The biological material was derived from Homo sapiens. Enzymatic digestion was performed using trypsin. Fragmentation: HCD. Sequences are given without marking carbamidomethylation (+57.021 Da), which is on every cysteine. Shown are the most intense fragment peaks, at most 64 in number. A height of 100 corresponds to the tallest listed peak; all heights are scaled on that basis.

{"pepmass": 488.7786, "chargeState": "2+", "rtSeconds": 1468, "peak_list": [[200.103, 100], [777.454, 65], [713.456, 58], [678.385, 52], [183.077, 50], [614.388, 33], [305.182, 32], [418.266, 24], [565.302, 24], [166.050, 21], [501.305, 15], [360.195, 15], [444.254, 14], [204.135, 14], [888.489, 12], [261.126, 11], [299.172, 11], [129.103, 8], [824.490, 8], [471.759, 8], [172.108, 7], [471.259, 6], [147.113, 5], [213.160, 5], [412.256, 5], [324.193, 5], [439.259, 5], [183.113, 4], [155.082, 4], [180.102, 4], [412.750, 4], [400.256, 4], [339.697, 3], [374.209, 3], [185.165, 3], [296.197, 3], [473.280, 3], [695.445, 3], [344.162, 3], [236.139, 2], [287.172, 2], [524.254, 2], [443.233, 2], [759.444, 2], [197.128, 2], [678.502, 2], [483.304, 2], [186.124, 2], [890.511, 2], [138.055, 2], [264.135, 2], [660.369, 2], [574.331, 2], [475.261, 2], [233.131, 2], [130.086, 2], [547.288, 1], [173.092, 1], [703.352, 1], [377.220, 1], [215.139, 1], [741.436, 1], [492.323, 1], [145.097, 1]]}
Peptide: AQVLM(ox)LTGK (confidence 99%)
Modified residues: oxidation on M5
Calculated monoisotopic mass: 975.5423 Da
Precursor mass error: +0.4 ppm
Explained intensity: 85%
Cleavages seen: 7 of 8
Measured neutral mass: 975.543 Da
Order taken from the database: A1-Q2
Peak assignments: 200.10 b2, 777.45 y7, 713.46 y7-CH4SO, 678.39 y6, 183.08 b2-NH3, 614.39 y6-CH4SO, 305.18 y3, 418.27 y4, 565.30 y5, 501.31 y5-CH4SO, 360.20 int. VLM(ox), 444.25 y8-H2O++, 204.14 y2, 888.49 y8-NH3, 261.13 int. LM(ox), 299.17 b3, 129.10 y1-H2O, 172.11 a2, 147.11 y1, 213.16 int. VL, 412.26 b4, 400.26 y4-H2O, 339.70 y6++, 374.21 int. LM(ox)L, 185.17 int. VL-CO, 473.28 int. VLM(ox)L, 287.17 y3-H2O, 759.44 y7-H2O, 197.13 int. LT-H2O, 186.12 y2-H2O, 660.37 y6-H2O, 475.26 int. LM(ox)LT, 233.13 int. LM(ox)-CO, 130.09 y1-NH3, 547.29 y5-H2O, 215.14 int. LT